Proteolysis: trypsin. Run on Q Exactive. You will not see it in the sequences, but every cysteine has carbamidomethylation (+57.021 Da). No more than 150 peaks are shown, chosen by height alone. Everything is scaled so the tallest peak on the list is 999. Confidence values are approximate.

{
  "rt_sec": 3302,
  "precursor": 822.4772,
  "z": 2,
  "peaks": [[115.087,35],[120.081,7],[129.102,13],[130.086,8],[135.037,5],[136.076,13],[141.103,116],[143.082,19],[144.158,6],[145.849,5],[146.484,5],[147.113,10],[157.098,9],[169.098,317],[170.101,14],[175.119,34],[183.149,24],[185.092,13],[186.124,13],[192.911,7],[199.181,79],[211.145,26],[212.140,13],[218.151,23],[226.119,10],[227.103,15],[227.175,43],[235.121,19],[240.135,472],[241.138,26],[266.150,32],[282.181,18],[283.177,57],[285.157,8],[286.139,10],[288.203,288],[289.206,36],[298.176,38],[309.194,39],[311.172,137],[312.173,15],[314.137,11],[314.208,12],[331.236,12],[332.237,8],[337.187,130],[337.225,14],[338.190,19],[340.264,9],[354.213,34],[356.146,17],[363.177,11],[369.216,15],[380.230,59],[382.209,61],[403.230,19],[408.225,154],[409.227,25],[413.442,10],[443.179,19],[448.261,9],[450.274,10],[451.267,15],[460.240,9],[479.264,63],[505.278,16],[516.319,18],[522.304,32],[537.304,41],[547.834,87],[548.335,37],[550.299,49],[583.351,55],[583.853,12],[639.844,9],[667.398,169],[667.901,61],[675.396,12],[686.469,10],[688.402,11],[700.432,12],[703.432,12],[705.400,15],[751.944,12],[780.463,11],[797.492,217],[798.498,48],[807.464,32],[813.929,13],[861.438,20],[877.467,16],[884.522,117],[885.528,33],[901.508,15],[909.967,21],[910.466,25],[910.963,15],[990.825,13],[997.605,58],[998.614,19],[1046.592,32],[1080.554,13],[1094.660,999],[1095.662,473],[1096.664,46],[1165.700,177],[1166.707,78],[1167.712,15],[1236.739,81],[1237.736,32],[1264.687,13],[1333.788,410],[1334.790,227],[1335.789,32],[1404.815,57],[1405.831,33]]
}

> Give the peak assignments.
a2 at 115.09, int AP-CO at 141.10, b2 at 143.08, int SP-CO at 157.10, int AP at 169.10, int AP 13C at 170.10, y1 at 175.12, int PL-CO at 183.15, int SP at 185.09, int LI-CO at 199.18, int PL at 211.15, a3 at 212.14, int LI at 227.18, b3 at 240.14, b3 13C at 241.14, int PAP at 266.15, int APL at 282.18, a4 at 283.18, y2 at 288.20, y2 13C at 289.21, int PLS at 298.18, b4 at 311.17, b4 13C at 312.17, int APAP at 337.19, int APAP 13C at 338.19, int APLS at 369.22, a5 at 380.23, y3 at 403.23, b5 at 408.23, b5 13C at 409.23, int PAAPL at 450.27, a6 at 451.27, b6 at 479.26, int PAPAAP at 505.28, y4 at 516.32, a7 at 522.30, int PAAPLS at 537.30, y10++ at 547.83, y10++ 13C at 548.34, b7 at 550.30, y11++ at 583.35, y11++ 13C at 583.85, y13++ at 667.40, y13++ 13C at 667.90, y6 at 700.43, y7-NH3 at 780.46, y7 at 797.49, y7 13C at 798.50, y8 at 884.52, y8 13C at 885.53, y9 at 997.61, y9 13C at 998.61, y10 at 1094.66, y10 13C at 1095.66, y10 13C2 at 1096.66, y11 at 1165.70, y11 13C at 1166.71, y11 13C2 at 1167.71, y12 at 1236.74, y12 13C at 1237.74, y13 at 1333.79, y13 13C at 1334.79, y13 13C2 at 1335.79, y14 at 1404.82

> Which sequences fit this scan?
AAPAPAAPLSPALIDLR
Match confidence: confident